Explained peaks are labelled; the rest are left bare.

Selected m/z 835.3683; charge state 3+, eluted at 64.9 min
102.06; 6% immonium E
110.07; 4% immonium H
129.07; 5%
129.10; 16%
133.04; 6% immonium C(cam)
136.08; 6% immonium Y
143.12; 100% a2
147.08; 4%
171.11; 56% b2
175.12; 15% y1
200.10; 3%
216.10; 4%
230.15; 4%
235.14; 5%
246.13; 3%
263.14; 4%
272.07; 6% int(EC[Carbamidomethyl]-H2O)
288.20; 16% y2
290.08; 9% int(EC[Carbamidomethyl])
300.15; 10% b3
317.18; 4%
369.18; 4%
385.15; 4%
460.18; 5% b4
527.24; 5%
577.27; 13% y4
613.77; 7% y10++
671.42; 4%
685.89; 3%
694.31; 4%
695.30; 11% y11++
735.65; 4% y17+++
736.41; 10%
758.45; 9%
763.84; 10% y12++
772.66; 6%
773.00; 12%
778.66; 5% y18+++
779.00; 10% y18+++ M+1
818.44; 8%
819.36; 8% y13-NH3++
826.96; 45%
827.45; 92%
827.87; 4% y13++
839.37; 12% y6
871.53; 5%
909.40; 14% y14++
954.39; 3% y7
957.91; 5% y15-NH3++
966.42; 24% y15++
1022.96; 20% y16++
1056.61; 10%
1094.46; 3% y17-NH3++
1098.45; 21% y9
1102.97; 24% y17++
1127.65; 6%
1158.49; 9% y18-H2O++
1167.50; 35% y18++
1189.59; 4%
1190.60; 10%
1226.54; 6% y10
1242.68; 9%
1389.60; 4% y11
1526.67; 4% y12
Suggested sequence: AVEC[Carbamidomethyl]LNYQHYKGSDFDC[Carbamidomethyl]ELR
Conf.: 99%
Could also be: none
Mods: carbamidomethylation on C4 and carbamidomethylation on C17
Elemental formula: C107H158N30O36S2
Monoisotopic mass: 2503.0896 Da
Precursor error: -2.6 ppm
Explained intensity: 62%
Source protein: Heterogeneous nuclear ribonucleoprotein K (HNRNPK, P61978)
Protein's organism: Homo sapiens
Residues whose order the peaks leave open: A1-V2, G12-S13, F15-D16, C17-E18

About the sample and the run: Sample origin: Homo sapiens. The fragmentation method was HCD.